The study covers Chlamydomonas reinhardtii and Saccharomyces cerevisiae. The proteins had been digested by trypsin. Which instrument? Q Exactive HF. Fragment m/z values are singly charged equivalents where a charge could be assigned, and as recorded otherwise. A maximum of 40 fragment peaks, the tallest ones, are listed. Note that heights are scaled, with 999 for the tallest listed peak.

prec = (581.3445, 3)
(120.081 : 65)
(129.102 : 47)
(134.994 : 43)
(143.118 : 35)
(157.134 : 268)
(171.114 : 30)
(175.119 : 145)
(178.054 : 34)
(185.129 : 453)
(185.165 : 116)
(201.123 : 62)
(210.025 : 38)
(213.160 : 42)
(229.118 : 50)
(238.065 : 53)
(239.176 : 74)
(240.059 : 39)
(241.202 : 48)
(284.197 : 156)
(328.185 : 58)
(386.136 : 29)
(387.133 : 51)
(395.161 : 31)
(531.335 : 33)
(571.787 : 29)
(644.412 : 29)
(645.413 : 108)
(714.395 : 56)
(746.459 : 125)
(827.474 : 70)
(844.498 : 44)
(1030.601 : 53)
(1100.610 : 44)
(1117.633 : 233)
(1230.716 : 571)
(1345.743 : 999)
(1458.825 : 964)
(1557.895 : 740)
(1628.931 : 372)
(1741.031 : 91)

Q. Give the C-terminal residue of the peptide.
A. R, that is, arginine.

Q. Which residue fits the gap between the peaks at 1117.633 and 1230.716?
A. The distance between the peaks is 113.083, which fits the residue mass of leucine or isoleucine (L/I), 113.084.

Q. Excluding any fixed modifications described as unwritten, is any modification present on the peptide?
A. None.

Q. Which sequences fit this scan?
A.
* LAVIDISSVLAESIRR | 99%

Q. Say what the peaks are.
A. 175.119 [y1+], 531.335 [y4+], 844.498 [y7+], 1030.601 [y9+], 1117.633 [y10+], 1230.716 [y11+], 1345.743 [y12+], 1458.825 [y13+], 1557.895 [y14+], 1628.931 [y15+], 185.129 [b2+], 284.197 [b3+], 714.395 [y6-NH3+], 827.474 [y7-NH3+], 1100.610 [y10-NH3+], 157.134 [a2+], 143.118 [int(AV-CO)], 171.114 [int(AV)], 185.165 [int(VI-CO)], 201.123 [int(IS)], 213.160 [int(VI)], 229.118 [int(ID)], 328.185 [int(VID)]

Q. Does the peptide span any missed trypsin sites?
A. Yes, 1: after R15.